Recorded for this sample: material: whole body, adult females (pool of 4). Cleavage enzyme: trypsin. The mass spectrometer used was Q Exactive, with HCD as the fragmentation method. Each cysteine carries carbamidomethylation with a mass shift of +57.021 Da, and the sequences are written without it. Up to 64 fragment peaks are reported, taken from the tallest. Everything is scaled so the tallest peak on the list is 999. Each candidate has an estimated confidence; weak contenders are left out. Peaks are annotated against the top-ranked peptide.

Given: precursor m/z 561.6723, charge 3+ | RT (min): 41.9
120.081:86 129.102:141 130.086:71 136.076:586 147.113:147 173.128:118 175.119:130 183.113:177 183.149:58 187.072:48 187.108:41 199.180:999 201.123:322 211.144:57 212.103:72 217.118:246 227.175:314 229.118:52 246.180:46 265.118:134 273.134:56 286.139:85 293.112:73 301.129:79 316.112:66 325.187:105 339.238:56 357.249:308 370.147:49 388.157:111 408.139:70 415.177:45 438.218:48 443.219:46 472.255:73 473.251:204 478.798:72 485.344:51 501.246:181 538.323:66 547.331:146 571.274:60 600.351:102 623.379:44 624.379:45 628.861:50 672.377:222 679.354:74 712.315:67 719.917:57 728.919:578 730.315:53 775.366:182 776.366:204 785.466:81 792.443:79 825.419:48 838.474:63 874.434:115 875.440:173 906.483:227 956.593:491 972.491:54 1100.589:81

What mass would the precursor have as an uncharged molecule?
1681.995 Da, from (m/z − 1.00728) × 3.

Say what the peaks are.
y(1)	147.113
y(3)	357.249
y(4)	485.344
y(8)	956.593
y(8)++	478.798
y(9)++	547.331
y(10)++	628.861
y(11)++	672.377
y(12)++	728.919
y(13)++	785.466
b(2)	227.175
y(1)-H2O	129.102
y(1)-NH3	130.086
y(3)-H2O	339.238
y(12)-H2O++	719.917
a(2)	199.180
internal-IS-CO	173.128
internal-IS-H2O	183.113
internal-PL-CO	183.149
internal-IS	201.123
internal-PL	211.144
internal-PN	212.103
internal-YH-CO	273.134
internal-YH	301.129
internal-PNI	325.187
internal-PNIF	472.255
internal-ISYH	501.246
internal-PNIFK	600.351
F immonium	120.081
Y immonium	136.076

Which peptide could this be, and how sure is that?
LIISYHPNIFKPLK [very strong]

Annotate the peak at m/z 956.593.
At m/z 956.593: y(8), corresponding to the last 8 residues (PNIFKPLK), charge 1+.

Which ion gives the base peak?
m/z 199.180 is assigned as a(2), that is, the first 2 residues (LI), charge 1+, minus CO.

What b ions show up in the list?
b2.